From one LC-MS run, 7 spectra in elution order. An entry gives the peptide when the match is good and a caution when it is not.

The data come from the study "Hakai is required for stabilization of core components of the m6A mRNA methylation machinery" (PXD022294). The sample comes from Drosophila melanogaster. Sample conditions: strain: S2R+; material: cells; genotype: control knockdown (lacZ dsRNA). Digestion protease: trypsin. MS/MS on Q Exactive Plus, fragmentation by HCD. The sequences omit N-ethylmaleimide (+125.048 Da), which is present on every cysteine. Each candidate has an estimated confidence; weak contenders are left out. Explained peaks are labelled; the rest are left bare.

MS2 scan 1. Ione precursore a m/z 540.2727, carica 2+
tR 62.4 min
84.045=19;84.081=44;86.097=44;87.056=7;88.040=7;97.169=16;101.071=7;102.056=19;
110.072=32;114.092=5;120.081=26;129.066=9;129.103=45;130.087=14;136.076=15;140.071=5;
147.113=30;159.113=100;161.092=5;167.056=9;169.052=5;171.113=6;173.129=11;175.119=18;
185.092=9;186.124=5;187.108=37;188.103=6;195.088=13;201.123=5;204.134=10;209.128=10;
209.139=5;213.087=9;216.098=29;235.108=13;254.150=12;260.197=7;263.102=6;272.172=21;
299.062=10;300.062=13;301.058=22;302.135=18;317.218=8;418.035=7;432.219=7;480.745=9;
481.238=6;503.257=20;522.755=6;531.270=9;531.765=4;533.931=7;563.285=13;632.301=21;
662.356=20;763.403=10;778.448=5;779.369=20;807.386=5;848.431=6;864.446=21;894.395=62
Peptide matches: no confident match
Several fragments fit a peptide of similar m/z: SVDFEAQER, 2+, precursor 540.75. Ions: y_1 175.119, b_2 187.108, b_3 302.135, y_3 432.219, y_4 503.257, y_5 632.301, y_6 779.369, y_7 894.395

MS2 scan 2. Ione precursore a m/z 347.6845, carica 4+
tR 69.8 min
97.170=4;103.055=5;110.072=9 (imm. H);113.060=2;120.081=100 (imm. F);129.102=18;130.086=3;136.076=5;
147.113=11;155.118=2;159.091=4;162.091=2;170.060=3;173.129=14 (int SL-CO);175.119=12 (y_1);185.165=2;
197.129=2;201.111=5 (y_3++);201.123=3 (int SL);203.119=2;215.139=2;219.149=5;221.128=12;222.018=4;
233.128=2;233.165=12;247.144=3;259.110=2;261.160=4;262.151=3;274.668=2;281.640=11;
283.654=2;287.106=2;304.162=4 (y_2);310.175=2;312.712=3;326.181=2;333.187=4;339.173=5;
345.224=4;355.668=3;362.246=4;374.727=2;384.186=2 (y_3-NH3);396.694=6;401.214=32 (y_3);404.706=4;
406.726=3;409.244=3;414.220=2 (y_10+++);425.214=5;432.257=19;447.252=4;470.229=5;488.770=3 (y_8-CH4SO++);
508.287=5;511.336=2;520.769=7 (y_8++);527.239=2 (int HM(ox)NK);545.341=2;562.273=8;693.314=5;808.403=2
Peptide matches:
- FSLHM(ox)NKIPER | 60%

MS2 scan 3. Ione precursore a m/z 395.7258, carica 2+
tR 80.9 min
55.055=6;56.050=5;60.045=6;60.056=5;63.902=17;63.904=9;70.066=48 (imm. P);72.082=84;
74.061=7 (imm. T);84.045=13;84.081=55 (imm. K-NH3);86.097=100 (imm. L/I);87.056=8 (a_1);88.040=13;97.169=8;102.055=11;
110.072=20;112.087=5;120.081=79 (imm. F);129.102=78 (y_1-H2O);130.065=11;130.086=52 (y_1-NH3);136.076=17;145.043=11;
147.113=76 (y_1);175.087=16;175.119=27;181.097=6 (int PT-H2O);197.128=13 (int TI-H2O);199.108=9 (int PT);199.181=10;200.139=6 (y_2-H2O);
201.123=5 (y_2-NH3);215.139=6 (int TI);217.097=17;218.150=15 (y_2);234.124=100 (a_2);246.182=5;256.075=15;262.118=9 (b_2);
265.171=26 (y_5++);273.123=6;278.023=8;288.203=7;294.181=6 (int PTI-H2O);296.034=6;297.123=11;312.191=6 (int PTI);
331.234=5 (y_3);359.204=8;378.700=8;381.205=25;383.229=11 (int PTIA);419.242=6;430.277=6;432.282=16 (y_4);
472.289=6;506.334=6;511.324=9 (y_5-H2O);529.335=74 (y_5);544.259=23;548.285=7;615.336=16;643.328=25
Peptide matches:
- NFPTIAK | 90%
Theoretical neutral mass: 789.4385 Da | Order taken from the database: N1-F2

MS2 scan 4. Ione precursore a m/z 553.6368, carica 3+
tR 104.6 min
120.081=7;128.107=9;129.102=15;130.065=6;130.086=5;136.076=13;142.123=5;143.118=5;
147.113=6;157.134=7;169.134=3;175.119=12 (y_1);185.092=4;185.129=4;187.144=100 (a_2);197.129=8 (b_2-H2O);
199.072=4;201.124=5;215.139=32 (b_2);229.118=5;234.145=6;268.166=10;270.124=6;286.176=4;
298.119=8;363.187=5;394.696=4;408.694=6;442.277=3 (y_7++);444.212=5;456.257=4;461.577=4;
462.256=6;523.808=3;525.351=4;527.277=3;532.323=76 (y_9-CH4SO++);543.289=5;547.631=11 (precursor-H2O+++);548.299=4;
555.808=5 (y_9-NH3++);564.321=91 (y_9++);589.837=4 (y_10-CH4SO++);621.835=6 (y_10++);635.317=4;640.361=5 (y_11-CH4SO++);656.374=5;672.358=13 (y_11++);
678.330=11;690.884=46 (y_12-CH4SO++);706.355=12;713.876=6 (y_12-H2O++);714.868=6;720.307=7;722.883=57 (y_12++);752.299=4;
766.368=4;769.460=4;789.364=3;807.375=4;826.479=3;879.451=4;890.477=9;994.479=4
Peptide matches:
- TLTTDPM(ox)PTQILRR | 85%
Theoretical neutral mass: 1657.8821 Da | Order taken from the database: T1-L2, P6-M7, P8-R13

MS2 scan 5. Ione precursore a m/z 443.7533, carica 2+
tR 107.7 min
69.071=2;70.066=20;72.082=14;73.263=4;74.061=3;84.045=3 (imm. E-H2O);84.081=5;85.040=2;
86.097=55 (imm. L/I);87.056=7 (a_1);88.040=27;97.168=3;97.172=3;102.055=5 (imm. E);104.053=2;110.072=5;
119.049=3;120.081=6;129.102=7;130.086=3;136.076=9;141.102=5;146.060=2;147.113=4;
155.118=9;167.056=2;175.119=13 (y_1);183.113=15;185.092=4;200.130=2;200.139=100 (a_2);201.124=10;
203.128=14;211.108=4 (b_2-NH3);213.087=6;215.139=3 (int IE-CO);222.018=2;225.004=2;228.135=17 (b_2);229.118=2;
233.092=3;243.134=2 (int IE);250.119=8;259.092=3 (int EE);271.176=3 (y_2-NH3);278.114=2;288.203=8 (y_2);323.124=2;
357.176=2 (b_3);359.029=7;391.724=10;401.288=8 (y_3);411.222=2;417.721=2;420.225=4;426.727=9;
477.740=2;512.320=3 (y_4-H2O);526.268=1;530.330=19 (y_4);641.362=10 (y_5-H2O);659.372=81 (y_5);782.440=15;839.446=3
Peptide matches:
- NIEEILR | 85%
Theoretical neutral mass: 885.4920 Da | Order taken from the database: N1-I2

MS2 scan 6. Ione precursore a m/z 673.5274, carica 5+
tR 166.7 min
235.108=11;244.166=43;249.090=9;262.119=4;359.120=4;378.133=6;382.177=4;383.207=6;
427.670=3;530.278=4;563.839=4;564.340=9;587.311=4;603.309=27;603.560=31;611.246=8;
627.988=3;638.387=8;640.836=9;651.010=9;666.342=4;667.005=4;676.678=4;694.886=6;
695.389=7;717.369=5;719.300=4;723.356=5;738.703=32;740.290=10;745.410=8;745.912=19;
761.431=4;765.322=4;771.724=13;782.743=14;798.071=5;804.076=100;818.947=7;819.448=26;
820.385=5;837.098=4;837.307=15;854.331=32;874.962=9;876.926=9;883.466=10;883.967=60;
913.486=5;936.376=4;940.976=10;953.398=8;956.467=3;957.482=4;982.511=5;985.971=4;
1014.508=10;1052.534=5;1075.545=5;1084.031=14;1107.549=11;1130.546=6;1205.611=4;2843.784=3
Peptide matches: no reliable match

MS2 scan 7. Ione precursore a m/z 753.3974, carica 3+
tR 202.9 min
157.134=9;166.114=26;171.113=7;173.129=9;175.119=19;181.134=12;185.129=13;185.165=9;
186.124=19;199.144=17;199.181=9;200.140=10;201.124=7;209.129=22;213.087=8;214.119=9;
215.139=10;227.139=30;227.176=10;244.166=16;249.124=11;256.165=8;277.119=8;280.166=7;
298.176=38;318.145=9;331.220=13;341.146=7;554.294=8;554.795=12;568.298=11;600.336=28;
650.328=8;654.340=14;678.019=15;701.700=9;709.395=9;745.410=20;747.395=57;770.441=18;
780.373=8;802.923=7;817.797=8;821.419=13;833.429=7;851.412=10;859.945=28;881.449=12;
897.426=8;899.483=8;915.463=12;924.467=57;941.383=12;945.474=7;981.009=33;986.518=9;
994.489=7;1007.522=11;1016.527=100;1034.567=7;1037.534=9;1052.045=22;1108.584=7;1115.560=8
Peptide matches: unknown